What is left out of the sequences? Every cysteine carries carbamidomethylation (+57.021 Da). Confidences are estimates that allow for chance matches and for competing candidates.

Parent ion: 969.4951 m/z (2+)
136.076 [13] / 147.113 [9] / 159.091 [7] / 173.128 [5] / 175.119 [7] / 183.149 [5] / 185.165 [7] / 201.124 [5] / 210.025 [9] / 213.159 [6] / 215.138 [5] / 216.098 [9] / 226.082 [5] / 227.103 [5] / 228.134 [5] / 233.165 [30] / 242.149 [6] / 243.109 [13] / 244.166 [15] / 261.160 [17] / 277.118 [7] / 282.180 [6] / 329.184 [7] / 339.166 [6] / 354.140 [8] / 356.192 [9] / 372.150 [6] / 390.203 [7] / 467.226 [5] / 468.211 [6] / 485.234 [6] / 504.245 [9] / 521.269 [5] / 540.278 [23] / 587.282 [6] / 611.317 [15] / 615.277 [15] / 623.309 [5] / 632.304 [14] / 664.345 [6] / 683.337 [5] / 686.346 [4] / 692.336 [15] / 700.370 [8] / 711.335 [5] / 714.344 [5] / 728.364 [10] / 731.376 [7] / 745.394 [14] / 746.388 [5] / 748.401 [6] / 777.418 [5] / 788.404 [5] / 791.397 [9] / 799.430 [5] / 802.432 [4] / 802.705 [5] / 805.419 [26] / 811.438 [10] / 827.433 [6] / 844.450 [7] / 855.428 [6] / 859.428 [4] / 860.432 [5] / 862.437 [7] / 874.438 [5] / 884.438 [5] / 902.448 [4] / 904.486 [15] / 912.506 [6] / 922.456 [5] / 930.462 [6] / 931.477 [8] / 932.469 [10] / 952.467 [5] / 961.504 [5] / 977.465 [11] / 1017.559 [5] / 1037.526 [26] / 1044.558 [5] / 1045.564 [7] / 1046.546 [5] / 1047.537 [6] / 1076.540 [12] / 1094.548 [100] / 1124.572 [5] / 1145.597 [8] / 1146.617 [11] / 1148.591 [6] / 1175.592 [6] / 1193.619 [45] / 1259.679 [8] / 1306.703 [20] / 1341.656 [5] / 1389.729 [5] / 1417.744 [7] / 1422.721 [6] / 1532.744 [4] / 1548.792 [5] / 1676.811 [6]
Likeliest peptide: LFENQLVGPESIAHIGDV
Reliability: 90%
Modified residues: none
Chemical formula: C87H136N22O28
Calculated mass: 1936.9894 Da
Mass error: -7.1 ppm
Bonds covered: 10 of 17
Protein: Adipocyte plasma membrane-associated protein (APMAP, Q9HDC9)
Protein's organism: Homo sapiens
Precursor neutral mass: 1936.976 Da
Peak labels: 1094.55 is y11 | 1193.62 is y12 | 233.17 is a2 | 1037.53 is y10 | 540.28 is y5 | 1306.70 is y13 | 261.16 is b2 | 615.28 is b5-NH3 | 611.32 is y6 | 745.39 is b6 | 632.30 is b5 | 243.11 is int(NQ) | 1076.54 is y11-H2O | 728.36 is b6-NH3 | 811.44 is y8 | 356.19 is int(NQL) | 504.25 is b4 | 354.14 is int(ENQ-H2O) | 844.45 is b7 | 390.20 is b3 | 185.17 is int(LV-CO) | 277.12 is int(FE) | 1417.74 is y14-NH3 | 827.43 is b7-NH3 | 372.15 is int(ENQ) | 485.23 is int(ENQL) | 242.15 is int(QL) | 213.16 is int(LV) | 1548.79 is y15 | 227.10 is int(PE) | 201.12 is int(SI) | 173.13 is int(SI-CO) | 922.46 is y9-H2O | 902.45 is b17-NH3²⁺

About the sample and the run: Source species: Homo sapiens. Conditions of this sample: material: lung tissue; clinical group: lung adenocarcinoma tumor; method: nanoLC-MS/MS, Q Exactive Plus, data-dependent, label-free. Ion dissociation was performed by HCD.